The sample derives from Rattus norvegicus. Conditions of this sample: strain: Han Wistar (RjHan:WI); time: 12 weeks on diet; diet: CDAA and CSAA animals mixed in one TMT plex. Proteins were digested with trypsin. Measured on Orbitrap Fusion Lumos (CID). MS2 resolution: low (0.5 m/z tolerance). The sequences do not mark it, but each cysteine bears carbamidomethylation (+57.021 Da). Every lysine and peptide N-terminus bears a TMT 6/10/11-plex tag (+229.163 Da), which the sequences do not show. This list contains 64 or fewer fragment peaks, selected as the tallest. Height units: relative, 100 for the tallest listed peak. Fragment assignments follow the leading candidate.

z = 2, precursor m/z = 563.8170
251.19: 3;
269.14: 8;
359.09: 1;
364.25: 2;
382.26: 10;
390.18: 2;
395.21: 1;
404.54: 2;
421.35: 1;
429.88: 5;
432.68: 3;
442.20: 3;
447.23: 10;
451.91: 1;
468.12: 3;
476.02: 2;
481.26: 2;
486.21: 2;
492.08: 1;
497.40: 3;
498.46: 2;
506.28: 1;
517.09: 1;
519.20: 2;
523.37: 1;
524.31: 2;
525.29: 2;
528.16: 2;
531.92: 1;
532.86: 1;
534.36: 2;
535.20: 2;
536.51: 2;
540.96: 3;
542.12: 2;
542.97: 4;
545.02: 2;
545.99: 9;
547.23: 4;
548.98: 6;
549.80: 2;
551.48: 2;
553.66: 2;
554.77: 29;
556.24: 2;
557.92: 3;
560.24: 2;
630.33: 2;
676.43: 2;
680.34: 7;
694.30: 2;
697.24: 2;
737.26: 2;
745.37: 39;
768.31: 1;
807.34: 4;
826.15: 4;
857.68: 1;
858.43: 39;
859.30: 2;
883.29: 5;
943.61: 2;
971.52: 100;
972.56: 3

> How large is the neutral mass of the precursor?
That works out to 1125.619 Da: (m/z − 1.00728) × 2.

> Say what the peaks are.
251.19 [y2-H2O]; 269.14 [y2]; 382.26 [y3]; 554.77 [precursor-H2O^2]; 630.33 [b4]; 745.37 [b5]; 858.43 [b6]; 859.30 [b6 13C]; 971.52 [b7]; 972.56 [b7 13C]

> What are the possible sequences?
EASIDILH (confidence 99%)